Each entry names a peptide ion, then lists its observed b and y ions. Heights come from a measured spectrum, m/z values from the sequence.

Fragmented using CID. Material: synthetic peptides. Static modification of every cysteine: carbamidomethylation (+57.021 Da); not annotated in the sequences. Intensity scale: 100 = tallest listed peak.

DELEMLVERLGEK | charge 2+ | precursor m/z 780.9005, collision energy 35
245.08 = 6 <b2>
276.16 = 3 <y2>
333.18 = 5 <y3>
358.16 = 6 <b3>
366.21 = 2 <y6++>
446.26 = 7 <y4>
472.28 = 4 <y8++>
487.20 = 12 <b4>
537.80 = 9 <y9++>
558.27 = 11 <b9++>
602.32 = 15 <y10++>
602.36 = 15 <y5>
618.24 = 20 <b5>
643.33 = 9 <b11++>
658.87 = 24 <y11++>
723.39 = 100 <y12++>
731.33 = 27 <b6>
731.40 = 27 <y6>
830.40 = 25 <b7>
830.47 = 25 <y7>
943.56 = 22 <y8>
959.44 = 12 <b8>
1074.60 = 14 <y9>
1115.54 = 6 <b9>
1203.64 = 10 <y10>
1228.62 = 5 <b10>
1285.65 = 8 <b11>
1316.72 = 6 <y11>
1414.69 = 15 <b12>

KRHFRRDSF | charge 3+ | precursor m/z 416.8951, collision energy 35
166.09 = 1 <y1>
211.63 = 1 <b3++>
253.12 = 2 <y2>
262.63 = 1 <y4++>
285.17 = 1 <b4++>
285.20 = 1 <b2>
363.22 = 2 <b5++>
368.15 = 100 <y3>
422.26 = 1 <b3>
482.74 = 6 <y7++>
498.78 = 2 <b7++>
569.33 = 1 <b4>
725.43 = 1 <b5>
964.47 = 1 <y7>

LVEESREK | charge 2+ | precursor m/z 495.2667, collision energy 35
147.11 = 3 <y1>
213.16 = 22 <b2>
276.16 = 2 <y2>
324.67 = 3 <y5++>
342.20 = 7 <b3>
389.19 = 41 <y6++>
422.21 = 3 <b7++>
432.26 = 5 <y3>
438.72 = 39 <y7++>
471.24 = 15 <b4>
519.29 = 16 <y4>
558.28 = 1 <b5>
648.33 = 28 <y5>
714.38 = 8 <b6>
777.37 = 100 <y6>
843.42 = 12 <b7>
876.44 = 2 <y7>

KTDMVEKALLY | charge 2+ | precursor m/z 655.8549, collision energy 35
182.08 = 1 <y1>
230.15 = 3 <b2>
288.15 = 1 <b5++>
295.17 = 19 <y2>
304.19 = 1 <y5++>
345.18 = 9 <b3>
352.67 = 1 <b6++>
408.25 = 4 <y3>
416.72 = 1 <b7++>
418.25 = 1 <y7++>
452.23 = 3 <b8++>
476.22 = 12 <b4>
479.29 = 2 <y4>
508.78 = 18 <b9++>
565.32 = 100 <b10++>
575.29 = 35 <b5>
607.38 = 9 <y5>
704.33 = 30 <b6>
736.42 = 14 <y6>
832.42 = 12 <b7>
835.49 = 8 <y7>
903.46 = 10 <b8>
966.53 = 14 <y8>
1016.54 = 33 <b9>
1081.56 = 11 <y9>
1129.63 = 7 <b10>
1182.61 = 19 <y10>

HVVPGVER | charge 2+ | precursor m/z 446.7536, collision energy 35
175.12 = 3 <y1>
217.13 = 1 <b4++>
230.63 = 1 <y4++>
237.13 = 47 <b2>
279.16 = 1 <y5++>
295.18 = 1 <b6++>
304.16 = 1 <y2>
328.69 = 1 <y6++>
336.20 = 18 <b3>
359.70 = 1 <b7++>
378.22 = 1 <y7++>
403.23 = 1 <y3>
433.26 = 1 <b4>
460.25 = 2 <y4>
490.28 = 1 <b5>
557.30 = 67 <y5>
589.35 = 1 <b6>
656.37 = 100 <y6>
718.39 = 3 <b7>
755.44 = 21 <y7>